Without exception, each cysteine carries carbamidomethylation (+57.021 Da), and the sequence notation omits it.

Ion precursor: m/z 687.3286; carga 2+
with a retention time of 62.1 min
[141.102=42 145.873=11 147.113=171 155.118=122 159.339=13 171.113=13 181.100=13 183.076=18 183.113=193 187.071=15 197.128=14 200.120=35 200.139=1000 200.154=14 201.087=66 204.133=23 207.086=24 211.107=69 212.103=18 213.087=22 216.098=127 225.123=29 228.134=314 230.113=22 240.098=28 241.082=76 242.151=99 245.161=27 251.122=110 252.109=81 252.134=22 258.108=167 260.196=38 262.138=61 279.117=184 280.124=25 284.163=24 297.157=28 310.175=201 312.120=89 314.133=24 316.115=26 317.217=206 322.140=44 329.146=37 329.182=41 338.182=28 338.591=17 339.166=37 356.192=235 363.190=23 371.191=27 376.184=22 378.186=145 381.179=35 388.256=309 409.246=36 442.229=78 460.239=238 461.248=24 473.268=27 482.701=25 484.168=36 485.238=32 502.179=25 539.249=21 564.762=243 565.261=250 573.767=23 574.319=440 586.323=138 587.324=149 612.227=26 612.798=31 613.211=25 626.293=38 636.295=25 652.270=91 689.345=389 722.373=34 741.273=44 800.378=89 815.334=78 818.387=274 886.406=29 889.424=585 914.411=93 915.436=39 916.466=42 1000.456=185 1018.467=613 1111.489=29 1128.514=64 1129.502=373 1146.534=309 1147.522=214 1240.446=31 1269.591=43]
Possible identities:
1. NLQEAEDGEAGLK: secure
Theoretical neutral mass: 1372.6470 Da; Bonds covered: 10 of 12; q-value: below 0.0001; Residues whose order the peaks leave open: N1-L2, G8-E9
Peak labels:
mz,ion
147.113,y1
171.113,internal-GL
183.076,internal-EA-H2O
187.071,internal-GE
200.139,a2
201.087,internal-EA
211.107,b2-NH3
228.134,b2
230.113,internal-QE-CO
240.098,internal-QE-H2O
242.151,internal-LQ
258.108,internal-QE
260.196,y2
316.115,internal-AED
317.217,y3
329.146,internal-QEA
338.182,b3-H2O
339.166,b3-NH3
356.192,b3
371.191,internal-LQE
388.256,y4
442.229,internal-LQEA
485.238,b4
539.249,b5-NH3
564.762,y11-H2O++
565.261,y11-H2O++ isotope
573.767,y11++
574.319,y6
689.345,y7
800.378,y8-H2O
818.387,y8
889.424,y9
1000.456,y10-H2O
1018.467,y10
1128.514,y11-H2O
1129.502,y11-NH3
1146.534,y11

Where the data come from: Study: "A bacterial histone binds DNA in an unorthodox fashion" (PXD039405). Conditions of this sample: organism: Bdellovibrio bacteriovorus; material: cells; extract: whole cell extract; method: Q Exactive, HCD, 120 min gradient. The proteins underwent trypsin digestion. Peptide fragmentation: HCD.